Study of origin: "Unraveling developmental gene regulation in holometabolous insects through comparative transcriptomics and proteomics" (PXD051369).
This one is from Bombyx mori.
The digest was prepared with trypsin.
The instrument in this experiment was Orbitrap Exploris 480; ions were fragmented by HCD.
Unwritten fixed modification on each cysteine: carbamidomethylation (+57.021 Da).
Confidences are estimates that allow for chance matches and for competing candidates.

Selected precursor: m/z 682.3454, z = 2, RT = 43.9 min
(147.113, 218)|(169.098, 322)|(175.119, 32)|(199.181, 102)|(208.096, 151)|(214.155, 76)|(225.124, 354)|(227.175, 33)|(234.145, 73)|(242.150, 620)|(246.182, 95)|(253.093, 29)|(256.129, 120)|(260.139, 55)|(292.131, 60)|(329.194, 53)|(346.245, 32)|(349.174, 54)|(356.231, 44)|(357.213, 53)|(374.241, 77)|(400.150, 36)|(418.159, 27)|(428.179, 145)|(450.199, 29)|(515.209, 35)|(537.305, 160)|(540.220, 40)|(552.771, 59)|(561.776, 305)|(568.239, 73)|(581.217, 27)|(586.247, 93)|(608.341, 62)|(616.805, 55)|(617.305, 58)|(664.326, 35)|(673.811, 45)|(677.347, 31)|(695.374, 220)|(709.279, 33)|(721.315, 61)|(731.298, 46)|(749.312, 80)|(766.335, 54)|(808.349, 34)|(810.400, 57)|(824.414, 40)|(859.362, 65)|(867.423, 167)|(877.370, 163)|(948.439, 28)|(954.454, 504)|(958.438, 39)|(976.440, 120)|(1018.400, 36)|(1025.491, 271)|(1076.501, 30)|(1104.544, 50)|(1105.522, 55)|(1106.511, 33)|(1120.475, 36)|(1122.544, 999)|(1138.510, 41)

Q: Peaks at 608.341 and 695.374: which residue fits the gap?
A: The step is 87.033; serine (S) has residue mass 87.032 and matches it.

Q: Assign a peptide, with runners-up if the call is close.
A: IQPASGDSAYQVK
Match confidence: 99%

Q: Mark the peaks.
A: 147.113: y_1, 169.098: internal PA, 214.155: a_2, 225.124: b_2-NH3, 242.150: b_2, 246.182: y_2, 256.129: internal PAS, 292.131: internal YQ, 356.231: y_3-H2O, 357.213: y_3-NH3, 374.241: y_3, 428.179: internal PASGD, 450.199: internal SAYQ, 515.209: internal PASGDS, 537.305: y_4, 552.771: y_11-H2O^2+, 561.776: y_11^2+, 608.341: y_5, 616.805: y_12-H2O^2+, 617.305: y_12-H2O^2+ isotope, 695.374: y_6, 810.400: y_7, 867.423: y_8, 954.454: y_9, 1025.491: y_10, 1104.544: y_11-H2O, 1105.522: y_11-NH3, 1122.544: y_11

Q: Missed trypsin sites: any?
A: Zero.

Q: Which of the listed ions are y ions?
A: y1, y2, y3, y4, y5, y6, y7, y8, y9, y10 and y11.

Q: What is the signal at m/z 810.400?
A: m/z 810.400, ion y_7, the last 7 residues (DSAYQVK), charge 1+.

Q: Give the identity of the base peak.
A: m/z 1122.544 is identified as y_11, representing the last 11 residues (PASGDSAYQVK), charge 1+.